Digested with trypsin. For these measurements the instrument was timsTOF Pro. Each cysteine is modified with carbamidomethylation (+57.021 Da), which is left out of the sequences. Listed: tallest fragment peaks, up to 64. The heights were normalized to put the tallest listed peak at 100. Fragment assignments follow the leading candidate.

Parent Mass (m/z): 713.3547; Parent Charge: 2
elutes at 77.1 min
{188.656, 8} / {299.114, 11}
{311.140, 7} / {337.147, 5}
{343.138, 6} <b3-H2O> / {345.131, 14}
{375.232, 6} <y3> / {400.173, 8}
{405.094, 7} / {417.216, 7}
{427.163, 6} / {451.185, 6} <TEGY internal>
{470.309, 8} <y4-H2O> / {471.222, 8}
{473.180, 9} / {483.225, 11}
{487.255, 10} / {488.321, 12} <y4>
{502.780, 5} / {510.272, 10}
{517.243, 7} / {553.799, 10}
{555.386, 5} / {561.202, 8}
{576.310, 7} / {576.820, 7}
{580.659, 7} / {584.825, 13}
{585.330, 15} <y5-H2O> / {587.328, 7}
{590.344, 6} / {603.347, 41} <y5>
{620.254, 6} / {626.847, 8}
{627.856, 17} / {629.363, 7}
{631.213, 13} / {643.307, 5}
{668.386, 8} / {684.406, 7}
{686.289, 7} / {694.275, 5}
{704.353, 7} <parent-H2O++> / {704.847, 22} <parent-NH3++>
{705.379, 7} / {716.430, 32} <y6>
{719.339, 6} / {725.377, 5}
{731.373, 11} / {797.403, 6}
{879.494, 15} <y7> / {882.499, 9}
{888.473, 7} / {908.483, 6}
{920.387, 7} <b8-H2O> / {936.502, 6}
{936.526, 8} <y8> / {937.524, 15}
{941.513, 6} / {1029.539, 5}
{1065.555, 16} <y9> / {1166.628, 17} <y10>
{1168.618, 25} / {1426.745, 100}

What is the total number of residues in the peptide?
Number of residues: 12.

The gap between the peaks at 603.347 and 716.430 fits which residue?
Between the peaks lies a gap of 113.083, matching leucine or isoleucine (L/I), for which the residue mass is 113.084.

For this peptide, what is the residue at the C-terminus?
The residue is arginine (R).

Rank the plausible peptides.
QMTEGYIDLLSR [confident, 99%]

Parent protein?
Putative agmatinase 2 (SPBC8E4.03, O42887), residues 162 to 173.

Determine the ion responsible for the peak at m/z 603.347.
m/z 603.347 is y5: the last 5 residues (DLLSR), charge 1+.